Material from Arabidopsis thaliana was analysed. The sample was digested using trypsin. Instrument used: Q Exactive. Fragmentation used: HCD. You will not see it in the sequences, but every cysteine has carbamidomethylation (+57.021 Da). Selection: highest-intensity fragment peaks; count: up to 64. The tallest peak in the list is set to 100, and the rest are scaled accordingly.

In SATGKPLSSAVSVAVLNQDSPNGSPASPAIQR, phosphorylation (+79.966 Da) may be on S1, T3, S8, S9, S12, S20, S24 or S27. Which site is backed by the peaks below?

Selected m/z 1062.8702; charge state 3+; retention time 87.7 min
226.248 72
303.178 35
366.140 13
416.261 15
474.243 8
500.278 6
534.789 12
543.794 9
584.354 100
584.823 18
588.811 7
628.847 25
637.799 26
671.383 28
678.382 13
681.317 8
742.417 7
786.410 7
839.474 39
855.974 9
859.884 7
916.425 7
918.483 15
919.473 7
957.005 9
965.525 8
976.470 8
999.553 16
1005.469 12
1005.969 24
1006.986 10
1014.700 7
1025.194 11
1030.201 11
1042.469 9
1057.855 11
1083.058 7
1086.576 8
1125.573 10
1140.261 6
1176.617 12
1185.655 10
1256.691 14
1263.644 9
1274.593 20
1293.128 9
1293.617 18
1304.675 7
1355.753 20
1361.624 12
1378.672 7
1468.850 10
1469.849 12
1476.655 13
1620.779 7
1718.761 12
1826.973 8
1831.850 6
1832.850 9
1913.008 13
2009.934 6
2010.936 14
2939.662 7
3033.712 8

Take y6 at 671.383 and y8 at 839.474: this evidence fits S24 and not S27. Take y12++ at 637.799, y12 at 1274.593 and b20 at 1913.008: this evidence fits S24 and not S20. The site that agrees with b14++ at 628.847, y12++ at 637.799 and b15 at 1355.753 is S24 and not S12. Answer: S24 (SATGKPLSSAVSVAVLNQDSPNGS(ph)PASPAIQR).

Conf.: high
Peaks accounted for:
m/z 303.178: y2
m/z 416.261: y3
m/z 500.278: b11++
m/z 534.789: b12-H2O++
m/z 543.794: b12++
m/z 584.354: y5
m/z 584.823: b13-NH3++
m/z 588.811: y12-H3PO4++
m/z 628.847: b14++
m/z 637.799: y12++
m/z 671.383: y6
m/z 678.382: b15++
m/z 681.317: y13++
m/z 742.417: b8
m/z 839.474: y8
m/z 855.974: b18++
m/z 859.884: y16++
m/z 916.425: y17++
m/z 957.005: b20++
m/z 965.525: y10-H3PO4
m/z 999.553: b11
m/z 1030.201: parent-H3PO4+++
m/z 1086.576: b12
m/z 1125.573: b24-H3PO4++
m/z 1176.617: y12-H3PO4
m/z 1185.655: b13
m/z 1256.691: b14
m/z 1263.644: y13-H3PO4
m/z 1274.593: y12
m/z 1293.128: b27-H2O++
m/z 1293.617: b27-NH3++
m/z 1355.753: b15
m/z 1361.624: y13
m/z 1378.672: y14-H3PO4
m/z 1468.850: b16
m/z 1469.849: b16 13C
m/z 1476.655: y14
m/z 1620.779: y16-H3PO4
m/z 1718.761: y16
m/z 1831.850: y17
m/z 1832.850: y17 13C
m/z 1913.008: b20